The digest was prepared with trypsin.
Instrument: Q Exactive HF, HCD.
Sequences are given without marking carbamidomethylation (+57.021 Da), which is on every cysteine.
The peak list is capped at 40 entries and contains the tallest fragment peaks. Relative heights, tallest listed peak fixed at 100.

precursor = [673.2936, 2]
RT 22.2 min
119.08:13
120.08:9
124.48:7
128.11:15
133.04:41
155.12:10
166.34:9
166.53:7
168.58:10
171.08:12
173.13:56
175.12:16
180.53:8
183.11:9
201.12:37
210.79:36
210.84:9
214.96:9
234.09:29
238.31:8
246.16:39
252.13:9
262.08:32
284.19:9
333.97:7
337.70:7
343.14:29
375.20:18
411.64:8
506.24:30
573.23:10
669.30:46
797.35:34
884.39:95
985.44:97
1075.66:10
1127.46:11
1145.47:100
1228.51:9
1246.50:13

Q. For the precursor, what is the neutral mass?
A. The expression (m/z − 1.00728) × 2 evaluates to 1344.573 Da.

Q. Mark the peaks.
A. 175.12 = y_1, 246.16 = y_2, 375.20 = y_3, 506.24 = y_4, 669.30 = y_5, 797.35 = y_6, 884.39 = y_7, 985.44 = y_8, 1145.47 = y_9, 573.23 = y_9 2+, 1246.50 = y_10, 201.12 = b_2, 1127.46 = y_9-H2O, 1228.51 = y_10-H2O, 183.11 = b_2-H2O, 343.14 = b_3-H2O, 173.13 = a_2, 234.09 = int TC-CO, 262.08 = int TC, 133.04 = imm. C(cam)

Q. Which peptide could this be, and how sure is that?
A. VTCTSQYMEAR - confident